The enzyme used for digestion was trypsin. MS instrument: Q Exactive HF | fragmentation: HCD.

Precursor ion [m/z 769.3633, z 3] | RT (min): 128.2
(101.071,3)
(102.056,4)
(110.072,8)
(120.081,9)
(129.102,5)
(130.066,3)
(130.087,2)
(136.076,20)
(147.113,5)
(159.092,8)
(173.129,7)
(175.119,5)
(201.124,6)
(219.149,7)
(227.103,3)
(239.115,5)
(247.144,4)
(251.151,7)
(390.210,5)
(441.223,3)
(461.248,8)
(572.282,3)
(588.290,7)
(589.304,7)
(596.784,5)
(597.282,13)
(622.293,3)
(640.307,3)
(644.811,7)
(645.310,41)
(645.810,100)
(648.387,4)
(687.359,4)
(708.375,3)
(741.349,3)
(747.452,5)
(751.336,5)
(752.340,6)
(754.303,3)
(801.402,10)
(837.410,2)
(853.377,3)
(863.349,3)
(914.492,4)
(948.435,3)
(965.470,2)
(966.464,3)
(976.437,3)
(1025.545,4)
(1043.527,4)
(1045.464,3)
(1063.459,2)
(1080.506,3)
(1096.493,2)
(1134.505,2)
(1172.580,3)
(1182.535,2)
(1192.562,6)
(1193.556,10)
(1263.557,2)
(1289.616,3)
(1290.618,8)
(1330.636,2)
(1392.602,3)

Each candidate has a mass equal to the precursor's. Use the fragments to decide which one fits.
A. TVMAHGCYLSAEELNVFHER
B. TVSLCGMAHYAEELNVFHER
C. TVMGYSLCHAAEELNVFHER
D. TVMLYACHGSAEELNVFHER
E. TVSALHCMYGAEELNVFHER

Answer: A

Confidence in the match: 99%
Peak identities: 102.056 is Imm-E, 110.072 is Imm-H, 120.081 is Imm-F, 136.076 is Imm-Y, 173.129 is a2, 175.119 is y1, 201.124 is b2, 441.223 is y3, 588.290 is y4, 597.282 is b6, 687.359 is y5, 801.402 is y6, 863.349 is b8, 914.492 is y7, 976.437 is b9, 1043.527 is y8, 1045.464 is b10-H2O, 1063.459 is b10, 1134.505 is b11, 1172.580 is y9, 1263.557 is b12, 1330.636 is y11, 1392.602 is b13